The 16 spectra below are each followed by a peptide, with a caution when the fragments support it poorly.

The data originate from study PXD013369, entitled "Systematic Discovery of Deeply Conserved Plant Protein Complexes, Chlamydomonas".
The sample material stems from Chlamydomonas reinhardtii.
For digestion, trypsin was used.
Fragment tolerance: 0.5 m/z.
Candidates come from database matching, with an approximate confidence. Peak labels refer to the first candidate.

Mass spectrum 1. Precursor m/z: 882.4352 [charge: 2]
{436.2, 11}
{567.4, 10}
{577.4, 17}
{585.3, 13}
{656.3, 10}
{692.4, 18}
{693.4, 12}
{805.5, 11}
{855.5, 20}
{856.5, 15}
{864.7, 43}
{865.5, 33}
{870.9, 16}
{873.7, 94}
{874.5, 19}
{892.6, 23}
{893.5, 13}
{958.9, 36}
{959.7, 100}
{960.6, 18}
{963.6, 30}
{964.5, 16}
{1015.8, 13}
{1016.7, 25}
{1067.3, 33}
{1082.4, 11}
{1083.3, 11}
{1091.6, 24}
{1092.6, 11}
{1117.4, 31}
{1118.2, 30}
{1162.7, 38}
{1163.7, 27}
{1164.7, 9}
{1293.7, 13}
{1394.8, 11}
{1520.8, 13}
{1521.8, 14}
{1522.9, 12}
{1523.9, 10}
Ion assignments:
- 577.4: y5
- 692.4: y6 +N(+0.98)
- 805.5: y7 +L
- 892.6: y8 +S
- 963.6: y9 +A
- 1091.6: y10 +Q
- 1162.7: y11 +A
- 1293.7: y12 +M
- 1394.8: y13 +T
- 959.7: b9
- 1520.8: b14
- 585.3: b5-NH3
- 656.3: b6-NH3
- 855.5: b8-NH3
- 873.7: p-H2O(2+)
- 893.5: y8 M+1
- 960.6: b9 M+1
- 964.5: y9 M+1
- 1092.6: y10 M+1
- 1163.7: y11 M+1
- 1521.8: b14 M+1
Candidate: QIQTMAQASLN(+0.98)GFEPK
Certainty: 98%
Molecular formula: C76H122N20O26S | Calculated mass: 1762.8560 Da | Share of listed intensity explained: 58% | Observed mass: 1762.856 Da

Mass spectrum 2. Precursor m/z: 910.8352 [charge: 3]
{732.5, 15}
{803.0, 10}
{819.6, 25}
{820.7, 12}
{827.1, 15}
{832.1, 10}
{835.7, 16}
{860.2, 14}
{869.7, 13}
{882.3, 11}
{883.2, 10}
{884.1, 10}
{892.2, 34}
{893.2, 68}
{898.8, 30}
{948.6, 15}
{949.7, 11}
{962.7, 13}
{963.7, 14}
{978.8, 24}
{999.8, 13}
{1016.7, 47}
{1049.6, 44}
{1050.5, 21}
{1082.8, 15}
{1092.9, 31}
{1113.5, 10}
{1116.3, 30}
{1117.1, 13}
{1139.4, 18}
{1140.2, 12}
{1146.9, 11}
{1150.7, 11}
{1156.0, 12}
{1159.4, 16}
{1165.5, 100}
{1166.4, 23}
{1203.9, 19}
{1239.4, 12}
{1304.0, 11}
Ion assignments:
- 732.5: y6
- 819.6: y7 +S
- 948.6: y8 +E
- 1049.6: y9 +T
- 1150.7: y10 +T
- 1082.8: y19(2+)
- 962.7: b9
- 999.8: b18(2+)
- 949.7: y8 M+1
- 1050.5: y9 M+1
Candidate: EVSLHVLALQQFLTTTESPFVLTR isolated at M+1
Certainty: 90%
Molecular formula: C125H201N31O37 | Calculated mass: 2728.4800 Da | Share of listed intensity explained: 22% | Observed mass: 2729.484 Da (M+1 peak)

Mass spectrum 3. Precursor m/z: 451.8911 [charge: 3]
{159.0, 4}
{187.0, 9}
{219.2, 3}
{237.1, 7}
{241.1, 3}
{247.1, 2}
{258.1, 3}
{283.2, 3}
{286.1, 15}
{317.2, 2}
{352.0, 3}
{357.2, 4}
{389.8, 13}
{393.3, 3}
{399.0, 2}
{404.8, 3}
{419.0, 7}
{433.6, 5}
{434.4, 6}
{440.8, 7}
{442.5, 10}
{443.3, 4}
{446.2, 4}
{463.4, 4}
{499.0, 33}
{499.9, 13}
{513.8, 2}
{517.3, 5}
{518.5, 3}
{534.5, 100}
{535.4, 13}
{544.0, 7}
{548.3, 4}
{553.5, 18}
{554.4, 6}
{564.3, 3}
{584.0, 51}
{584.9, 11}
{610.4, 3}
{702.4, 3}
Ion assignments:
- 317.2: y3 +AAR
- 446.2: y4 +E
- 517.3: y5 +A
- 499.0: y10(2+)
- 534.5: y11(2+) +A
- 584.0: y12(2+) +V
- 187.0: b2 +DA
- 286.1: b3 +V
- 357.2: b4 +A
- 258.1: a3
- 389.8: y12(3+) or y8-H2O(2+)
Candidate: DAVAAEHAAAEAAR isolated at M+1
Certainty: 99%
Molecular formula: C55H89N19O21 | Calculated mass: 1351.6480 Da | Share of listed intensity explained: 59% | Observed mass: 1352.651 Da (M+1 peak)

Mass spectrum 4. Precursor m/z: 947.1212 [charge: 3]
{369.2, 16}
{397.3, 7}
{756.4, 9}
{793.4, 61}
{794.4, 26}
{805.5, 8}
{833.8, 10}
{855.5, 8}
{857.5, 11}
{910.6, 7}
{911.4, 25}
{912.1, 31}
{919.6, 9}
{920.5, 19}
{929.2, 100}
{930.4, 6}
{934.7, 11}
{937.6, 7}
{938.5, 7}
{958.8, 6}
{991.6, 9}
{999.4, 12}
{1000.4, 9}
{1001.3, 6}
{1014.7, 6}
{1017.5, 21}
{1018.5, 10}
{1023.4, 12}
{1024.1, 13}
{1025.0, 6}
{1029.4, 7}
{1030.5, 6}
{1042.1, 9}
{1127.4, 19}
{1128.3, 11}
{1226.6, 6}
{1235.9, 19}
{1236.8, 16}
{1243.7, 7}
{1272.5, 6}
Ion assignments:
- 369.2: y3 +PPR
- 793.4: y7
- 397.3: y7(2+)
- 911.4: y19(2+)
- 991.6: y20(2+) +C(+57.02)
- 1042.1: y21(2+) +T
- 756.4: b7
- 857.5: b8 +T
- 1017.5: b9 +C(+57.02)
- 1272.5: b12 +PSA
- 1023.4: b21(2+)
- 1235.9: b25(2+)
- 999.4: b9-H2O
- 1226.6: b25-H2O(2+)
- 794.4: y7 M+1
- 1000.4: b9-H2O M+1
- 1018.5: b9 M+1
Candidate: DIVLTDVTC(+57.02)PSASDGDGADGVPVEVPPR isolated at M+1
Certainty: 60%
Observed mass: 2838.342 Da (M+1 peak)

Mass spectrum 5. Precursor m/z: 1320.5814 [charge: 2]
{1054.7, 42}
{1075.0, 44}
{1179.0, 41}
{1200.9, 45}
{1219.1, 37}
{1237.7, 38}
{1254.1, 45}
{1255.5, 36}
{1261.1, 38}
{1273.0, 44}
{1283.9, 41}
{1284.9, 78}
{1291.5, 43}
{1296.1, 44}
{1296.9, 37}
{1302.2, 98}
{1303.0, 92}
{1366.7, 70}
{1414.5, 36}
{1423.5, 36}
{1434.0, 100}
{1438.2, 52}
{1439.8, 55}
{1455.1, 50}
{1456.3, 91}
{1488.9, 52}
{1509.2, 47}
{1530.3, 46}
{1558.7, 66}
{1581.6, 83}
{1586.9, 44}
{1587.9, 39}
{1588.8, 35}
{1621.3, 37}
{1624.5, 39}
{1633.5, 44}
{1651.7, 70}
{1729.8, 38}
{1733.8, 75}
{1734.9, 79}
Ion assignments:
- 1586.9: y14
- 1733.8: y15 +F
- 1284.9: y22(2+)
- 1439.8: b13
- 1587.9: y14 M+1
- 1734.9: y15 M+1
Candidate: AMQDAFEIFGDVDALMDMYETAR isolated at M+1
Certainty: 30%
Observed mass: 2639.148 Da (M+1 peak)

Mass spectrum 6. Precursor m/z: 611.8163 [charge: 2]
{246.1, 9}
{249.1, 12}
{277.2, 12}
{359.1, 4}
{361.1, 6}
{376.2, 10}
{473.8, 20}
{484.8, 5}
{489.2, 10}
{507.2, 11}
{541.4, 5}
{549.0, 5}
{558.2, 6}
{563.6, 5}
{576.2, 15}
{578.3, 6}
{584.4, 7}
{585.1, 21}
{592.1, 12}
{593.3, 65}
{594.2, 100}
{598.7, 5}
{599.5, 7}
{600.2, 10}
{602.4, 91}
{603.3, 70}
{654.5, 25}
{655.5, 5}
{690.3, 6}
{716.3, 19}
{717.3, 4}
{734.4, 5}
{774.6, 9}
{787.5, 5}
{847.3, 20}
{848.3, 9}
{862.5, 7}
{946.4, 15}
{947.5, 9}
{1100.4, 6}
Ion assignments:
- 246.1: y2 +AR
- 361.1: y3 +N(+0.98)
- 716.3: y6 +VQQ
- 847.3: y7 +M
- 946.4: y8 +V
- 473.8: y8(2+)
- 277.2: b2 +YL
- 376.2: b3 +V
- 507.2: b4 +M
- 734.4: b6 +VQ
- 862.5: b7 +Q
- 600.2: y5-NH3
- 249.1: a2
- 578.3: a5
- 489.2: y4 or b4-H2O
- 602.4: p-H2O(2+)
- 848.3: y7 M+1
- 947.5: y8 M+1
Candidate: YLVMVQQN(+0.98)AR
Certainty: 98%
Molecular formula: C53H87N15O16S | Calculated mass: 1221.6176 Da | Share of listed intensity explained: 42% | Observed mass: 1221.618 Da

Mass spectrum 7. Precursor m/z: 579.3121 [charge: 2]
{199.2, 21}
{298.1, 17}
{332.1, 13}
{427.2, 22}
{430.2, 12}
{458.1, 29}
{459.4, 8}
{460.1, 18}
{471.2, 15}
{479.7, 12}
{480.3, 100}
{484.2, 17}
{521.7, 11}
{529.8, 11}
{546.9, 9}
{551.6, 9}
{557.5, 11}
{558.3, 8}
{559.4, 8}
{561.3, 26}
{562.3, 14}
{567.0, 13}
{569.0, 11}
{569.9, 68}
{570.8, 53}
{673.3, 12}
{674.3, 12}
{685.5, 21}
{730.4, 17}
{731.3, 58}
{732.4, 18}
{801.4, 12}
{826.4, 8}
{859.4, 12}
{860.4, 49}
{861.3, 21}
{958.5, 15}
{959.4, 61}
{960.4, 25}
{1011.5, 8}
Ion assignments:
- 332.1: y3 +GQK
- 460.1: y4 +Q
- 674.3: y6 +VN(+0.98)
- 731.3: y7 +G
- 860.4: y8 +E
- 959.4: y9 +V
- 480.3: y9(2+)
- 529.8: y10(2+) +V
- 199.2: b2 +VV
- 298.1: b3 +V
- 427.2: b4 +E
- 484.2: b5 +G
- 826.4: b8 +VN(+0.98)Q
- 1011.5: b10 +GQ
- 569.9: p-H2O(2+)
- 732.4: y7 M+1
- 861.3: y8 M+1
- 960.4: y9 M+1
Candidate: VVVEGVN(+0.98)QGQK
Certainty: 90%
Alternatives: VVVEGVNQ(+0.98)GQK [5%]
Molecular formula: C49H84N14O18 | Calculated mass: 1156.6088 Da | Share of listed intensity explained: 62% | Observed mass: 1156.610 Da

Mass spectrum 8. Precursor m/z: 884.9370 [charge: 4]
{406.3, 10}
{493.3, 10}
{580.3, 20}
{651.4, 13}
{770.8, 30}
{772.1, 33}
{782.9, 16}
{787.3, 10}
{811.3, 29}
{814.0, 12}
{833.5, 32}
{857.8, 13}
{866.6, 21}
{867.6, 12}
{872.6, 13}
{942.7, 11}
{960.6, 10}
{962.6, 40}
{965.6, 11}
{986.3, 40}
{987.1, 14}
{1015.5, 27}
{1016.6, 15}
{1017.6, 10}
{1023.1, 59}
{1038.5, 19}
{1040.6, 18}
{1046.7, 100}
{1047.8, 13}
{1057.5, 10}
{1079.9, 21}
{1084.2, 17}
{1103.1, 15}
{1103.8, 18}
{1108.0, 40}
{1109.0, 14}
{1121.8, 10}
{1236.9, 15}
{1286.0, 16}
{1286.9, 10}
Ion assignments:
- 406.3: y4
- 493.3: y5 +S
- 580.3: y6 +S
- 651.4: y7 +A
- 1103.1: y33(3+)
- 1103.8: b12
- 1286.0: b24(2+)
- 857.8: b24(3+)
- 962.6: b28(3+)
- 986.3: b29(3+) +A
- 960.6: b19-H2O(2+)
Candidate: DLAVAGDSSTVSYRELVSSYRTLVAGDAASSGSSR isolated at M+2
Certainty: 85%
Molecular formula: C147H240N44O57 | Calculated mass: 3533.7234 Da | Share of listed intensity explained: 24% | Observed mass: 3535.719 Da (M+2 peak)

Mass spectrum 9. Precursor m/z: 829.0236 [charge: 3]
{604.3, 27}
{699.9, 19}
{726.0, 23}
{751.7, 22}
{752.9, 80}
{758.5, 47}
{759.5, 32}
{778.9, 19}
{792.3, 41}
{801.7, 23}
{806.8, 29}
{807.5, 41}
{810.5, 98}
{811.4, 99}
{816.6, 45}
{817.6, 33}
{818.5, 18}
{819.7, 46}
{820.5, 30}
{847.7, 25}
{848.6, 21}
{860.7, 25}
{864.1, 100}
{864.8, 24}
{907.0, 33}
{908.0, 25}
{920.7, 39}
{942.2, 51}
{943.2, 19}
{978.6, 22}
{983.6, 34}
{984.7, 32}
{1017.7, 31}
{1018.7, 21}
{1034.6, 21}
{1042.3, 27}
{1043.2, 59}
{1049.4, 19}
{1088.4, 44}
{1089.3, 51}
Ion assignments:
- 604.3: y6
- 978.6: y9 +C(+57.02)DV
- 806.8: y14(2+)
- 864.1: y15(2+) +N
- 920.7: y16(2+) +L
- 1042.3: y18(2+) +PF
- 758.5: b7
Candidate: AVETPFLNC(+57.02)DDDEC(+57.02)DVEISGAK isolated at M+1
Certainty: 90%
Molecular formula: C102H158N26O42S2 | Calculated mass: 2483.0468 Da | Share of listed intensity explained: 19% | Observed mass: 2484.049 Da (M+1 peak)

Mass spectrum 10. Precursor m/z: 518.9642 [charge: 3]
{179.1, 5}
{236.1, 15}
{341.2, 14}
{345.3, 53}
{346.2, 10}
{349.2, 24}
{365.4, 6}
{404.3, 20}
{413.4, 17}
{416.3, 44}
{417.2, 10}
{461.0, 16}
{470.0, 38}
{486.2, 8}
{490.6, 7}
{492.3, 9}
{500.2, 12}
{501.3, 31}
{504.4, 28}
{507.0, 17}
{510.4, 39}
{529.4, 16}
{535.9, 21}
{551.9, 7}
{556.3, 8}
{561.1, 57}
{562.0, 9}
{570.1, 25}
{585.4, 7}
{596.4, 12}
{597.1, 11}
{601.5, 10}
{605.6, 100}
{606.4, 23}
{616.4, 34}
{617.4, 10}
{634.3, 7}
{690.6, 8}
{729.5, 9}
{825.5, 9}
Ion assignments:
- 345.3: y3 +GLR
- 416.3: y4 +A
- 529.4: y5 +L
- 616.4: y6 +S
- 729.5: y7 +I
- 365.4: y7(2+)
- 500.2: y10(2+) +PTA
- 341.2: b3 +RPS
- 556.3: b6 +GSA
- 825.5: b9 +PTA
- 413.4: b9(2+)
- 470.0: b10(2+) +I
- 605.6: b13(2+) +SLA
- 634.3: b14(2+) +G
- 236.1: b2-H2O
- 404.3: b9-H2O(2+)
- 461.0: b10-H2O(2+)
- 504.4: b11-H2O(2+)
- 561.1: b12-H2O(2+)
- 596.4: b13-H2O(2+)
- 570.1: b12(2+) or y12-H2O(2+)
- 417.2: y4 M+1
- 617.4: y6 M+1
Candidate: RPSGSAPTAISLAGLR isolated at M+1
Certainty: 99%
Molecular formula: C66H116N22O21 | Calculated mass: 1552.8685 Da | Share of listed intensity explained: 69% | Observed mass: 1553.871 Da (M+1 peak)

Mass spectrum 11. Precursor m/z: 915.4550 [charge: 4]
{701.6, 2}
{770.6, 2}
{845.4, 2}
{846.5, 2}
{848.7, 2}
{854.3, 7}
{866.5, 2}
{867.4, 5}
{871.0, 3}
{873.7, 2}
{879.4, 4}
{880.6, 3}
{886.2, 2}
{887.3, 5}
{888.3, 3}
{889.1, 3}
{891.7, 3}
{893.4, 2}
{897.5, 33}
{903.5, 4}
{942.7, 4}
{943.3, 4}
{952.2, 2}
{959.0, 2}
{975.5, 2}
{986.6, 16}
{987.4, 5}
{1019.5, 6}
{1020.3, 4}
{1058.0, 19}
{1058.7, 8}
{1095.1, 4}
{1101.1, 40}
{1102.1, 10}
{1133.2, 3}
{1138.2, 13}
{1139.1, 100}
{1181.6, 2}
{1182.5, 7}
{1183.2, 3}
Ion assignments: no ion series assigned
Candidate: none found
Observed mass: 3657.791 Da

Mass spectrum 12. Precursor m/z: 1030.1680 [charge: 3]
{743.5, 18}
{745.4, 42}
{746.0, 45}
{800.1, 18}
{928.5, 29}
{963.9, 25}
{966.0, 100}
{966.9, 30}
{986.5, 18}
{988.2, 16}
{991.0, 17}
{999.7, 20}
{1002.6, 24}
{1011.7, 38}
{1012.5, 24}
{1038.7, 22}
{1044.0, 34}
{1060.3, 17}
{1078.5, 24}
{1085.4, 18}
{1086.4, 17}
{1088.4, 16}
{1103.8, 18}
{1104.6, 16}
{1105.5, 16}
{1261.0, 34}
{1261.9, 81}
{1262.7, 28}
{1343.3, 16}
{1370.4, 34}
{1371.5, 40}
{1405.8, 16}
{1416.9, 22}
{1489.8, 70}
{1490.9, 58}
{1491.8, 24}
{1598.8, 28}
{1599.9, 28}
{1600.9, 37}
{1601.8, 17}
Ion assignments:
- 928.5: y8
- 999.7: y9 +A
- 1489.8: y13
- 745.4: y13(2+)
- 743.5: b14(2+)
- 1598.8: b15 +I
- 800.1: b15(2+)
- 1490.9: y13 M+1
- 1599.9: b15 M+1
Candidate: EGVTTATSHGLWMNIPDYDAPTQMVKPK isolated at M+1
Certainty: 60%
Observed mass: 3087.482 Da (M+1 peak)

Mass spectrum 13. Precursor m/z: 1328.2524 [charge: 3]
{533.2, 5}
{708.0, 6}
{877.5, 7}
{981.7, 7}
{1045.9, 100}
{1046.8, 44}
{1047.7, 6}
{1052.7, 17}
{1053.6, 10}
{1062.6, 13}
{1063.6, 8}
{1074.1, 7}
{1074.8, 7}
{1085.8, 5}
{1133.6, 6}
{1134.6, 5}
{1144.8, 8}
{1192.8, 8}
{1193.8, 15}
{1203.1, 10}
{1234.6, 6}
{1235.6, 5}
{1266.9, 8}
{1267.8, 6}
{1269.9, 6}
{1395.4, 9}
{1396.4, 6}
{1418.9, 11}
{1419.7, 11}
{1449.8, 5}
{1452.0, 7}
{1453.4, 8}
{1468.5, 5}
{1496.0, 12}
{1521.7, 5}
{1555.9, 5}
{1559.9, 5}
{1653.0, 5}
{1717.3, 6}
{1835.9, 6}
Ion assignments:
- 877.5: y11
- 1062.6: y14 +GGA
- 1133.6: y15 +A
- 1234.6: y16 +T
- 1419.7: y18 +GQ
- 981.7: y23(2+)
- 1045.9: y24(2+) +Q
- 1074.1: y25(2+) +G
- 1203.1: y27(2+) +EQ(+0.98)
- 1395.4: y30(2+) +EQQ
- 1496.0: y32(2+) +SL
- 1653.0: y34(2+) +WQ
- 1192.8: b9
- 1449.8: b11 +EQ
- 1835.9: b14 +QEQ(+0.98)
- 1063.6: y14 M+1
- 1235.6: y16 M+1
Candidate: LC(+57.02)FEQWQSLEQQEQ(+0.98)GQGQQQTGQTAGGAGSGTGGGGDGR isolated at M+1
Certainty: 15%
Alternatives: LC(+57.02)FEQWQSLEQQEQGQGQQQTGQTAGGAGSGTGGGGDGR isolated at M+2 [10%]; LC(+57.02)FEQWQSLEQQEQGQ(+0.98)GQQQTGQTAGGAGSGTGGGGDGR isolated at M+1 [10%]; LC(+57.02)FEQWQSLEQQEQGQGQQ(+0.98)QTGQTAGGAGSGTGGGGDGR isolated at M+1 [10%]
Observed mass: 3981.735 Da (M+1 peak)

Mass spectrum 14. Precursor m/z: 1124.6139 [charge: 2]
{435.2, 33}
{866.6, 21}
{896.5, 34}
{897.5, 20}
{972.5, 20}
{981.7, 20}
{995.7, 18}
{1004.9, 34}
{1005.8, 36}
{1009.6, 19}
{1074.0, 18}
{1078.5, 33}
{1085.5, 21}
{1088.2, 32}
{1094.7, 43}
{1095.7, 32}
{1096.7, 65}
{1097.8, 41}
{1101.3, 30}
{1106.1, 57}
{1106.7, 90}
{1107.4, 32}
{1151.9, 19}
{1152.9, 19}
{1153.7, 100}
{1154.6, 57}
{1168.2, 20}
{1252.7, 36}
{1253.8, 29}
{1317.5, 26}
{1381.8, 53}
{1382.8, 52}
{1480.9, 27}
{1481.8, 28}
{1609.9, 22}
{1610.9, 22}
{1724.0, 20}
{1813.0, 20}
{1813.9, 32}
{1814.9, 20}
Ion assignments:
- 896.5: y8
- 1009.6: y9 +L
- 1096.7: y10 +S
- 1153.7: y11 +G
- 1252.7: y12 +V
- 1381.8: y13 +E
- 1480.9: y14 +V
- 1609.9: y15 +E
- 866.6: b8
- 995.7: b9 +E
- 1094.7: b10 +V
- 1151.9: b11 +G
- 897.5: y8 M+1
- 1095.7: b10 M+1
- 1097.8: y10 M+1
- 1154.6: y11 M+1
- 1253.8: y12 M+1
- 1382.8: y13 M+1
- 1481.8: y14 M+1
- 1610.9: y15 M+1
Candidate: LIGQLLEVEVGSLTDSVAEFK isolated at M+1
Certainty: 90%
Molecular formula: C101H167N23O34 | Calculated mass: 2246.2046 Da | Share of listed intensity explained: 55% | Observed mass: 2247.213 Da (M+1 peak)

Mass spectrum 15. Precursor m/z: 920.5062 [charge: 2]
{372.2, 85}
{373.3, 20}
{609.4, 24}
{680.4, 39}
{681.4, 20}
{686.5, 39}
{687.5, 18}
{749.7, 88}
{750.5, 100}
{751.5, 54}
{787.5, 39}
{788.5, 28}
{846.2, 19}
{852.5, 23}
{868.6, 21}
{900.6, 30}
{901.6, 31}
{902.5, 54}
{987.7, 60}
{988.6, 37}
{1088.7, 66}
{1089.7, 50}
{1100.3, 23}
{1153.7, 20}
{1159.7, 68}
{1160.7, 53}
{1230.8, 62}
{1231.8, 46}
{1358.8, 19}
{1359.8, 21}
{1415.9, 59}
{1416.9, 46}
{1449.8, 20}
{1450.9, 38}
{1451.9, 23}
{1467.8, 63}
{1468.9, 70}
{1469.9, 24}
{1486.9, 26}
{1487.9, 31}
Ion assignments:
- 372.2: y4
- 686.5: y7 +SNL
- 787.5: y8 +T
- 900.6: y9 +L
- 987.7: y10 +S
- 1088.7: y11 +T
- 1159.7: y12 +A
- 1230.8: y13 +A
- 1358.8: y15 +GA
- 1415.9: y16 +G
- 1486.9: y17 +A
- 609.4: b8
- 680.4: b9 +A
- 852.5: b11 +AT
- 1153.7: b14 +SLT
- 1467.8: b17 +SNL
- 1449.8: b17-H2O
- 373.3: y4 M+1
- 681.4: b9 M+1
- 687.5: y7 M+1
- 988.6: y10 M+1
- 1089.7: y11 M+1
- 1160.7: y12 M+1
- 1231.8: y13 M+1
- 1416.9: y16 M+1
Candidate: GPVVAGGAAATSLTSNLPAGK isolated at M+1
Certainty: 99%
Molecular formula: C79H135N23O27 | Calculated mass: 1837.9898 Da | Share of listed intensity explained: 62% | Observed mass: 1838.998 Da (M+1 peak)

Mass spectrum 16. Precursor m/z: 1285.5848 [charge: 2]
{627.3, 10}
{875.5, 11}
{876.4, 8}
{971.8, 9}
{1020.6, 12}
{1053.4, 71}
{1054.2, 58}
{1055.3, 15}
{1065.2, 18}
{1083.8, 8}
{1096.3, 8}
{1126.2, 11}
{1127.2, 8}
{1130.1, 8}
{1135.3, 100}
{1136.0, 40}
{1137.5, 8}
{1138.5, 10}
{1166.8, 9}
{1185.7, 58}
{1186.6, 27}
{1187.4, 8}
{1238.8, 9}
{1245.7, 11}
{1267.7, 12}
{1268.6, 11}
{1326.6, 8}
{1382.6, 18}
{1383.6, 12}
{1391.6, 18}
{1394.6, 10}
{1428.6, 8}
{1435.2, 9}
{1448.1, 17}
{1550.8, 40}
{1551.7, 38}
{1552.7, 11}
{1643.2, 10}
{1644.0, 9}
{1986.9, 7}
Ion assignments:
- 627.3: y5
- 875.5: y7 +TF
- 1137.5: y9 +FD
- 1238.8: y10 +T
- 1382.6: y12 +GS
- 1550.8: y14 +PA
- 1135.3: y20(2+)
- 1185.7: y21(2+) +T
- 1020.6: b9
- 1245.7: b12 +PAG
- 1126.2: y20-H2O(2+)
- 1383.6: y12 M+1
- 1551.7: y14 M+1
Candidate: TVTPADC(+57.02)GW(+31.99)PAGSTFDTFQINPR
Certainty: 35%
Observed mass: 2569.155 Da